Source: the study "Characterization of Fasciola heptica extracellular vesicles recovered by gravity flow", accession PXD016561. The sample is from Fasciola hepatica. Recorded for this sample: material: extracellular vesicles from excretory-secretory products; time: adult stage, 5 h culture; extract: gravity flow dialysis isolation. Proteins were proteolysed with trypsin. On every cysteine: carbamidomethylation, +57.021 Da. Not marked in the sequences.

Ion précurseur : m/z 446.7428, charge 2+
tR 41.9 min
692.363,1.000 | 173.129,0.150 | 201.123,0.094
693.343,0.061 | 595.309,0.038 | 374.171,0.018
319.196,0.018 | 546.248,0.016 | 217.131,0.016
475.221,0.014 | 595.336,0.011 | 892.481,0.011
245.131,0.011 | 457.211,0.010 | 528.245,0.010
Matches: {"TVPFETAK": 0.90}
Calculated monoisotopic mass: 891.4702 Da | Mass error: +1.0 ppm | Explained intensity: 92% | Protein: RAP1B member of RAS oncogene family (D915_000631, A0A4E0RNM1) | Protein positions: 150-157 | Species: Fasciola hepatica
Fragment assignments: 173.129 is a2 | 201.123 is b2 | 245.131 is internal-PF | 319.196 is y3 | 374.171 is internal-PFE | 475.221 is internal-PFET | 595.309 is y5 | 692.363 is y6 | 892.481 is parent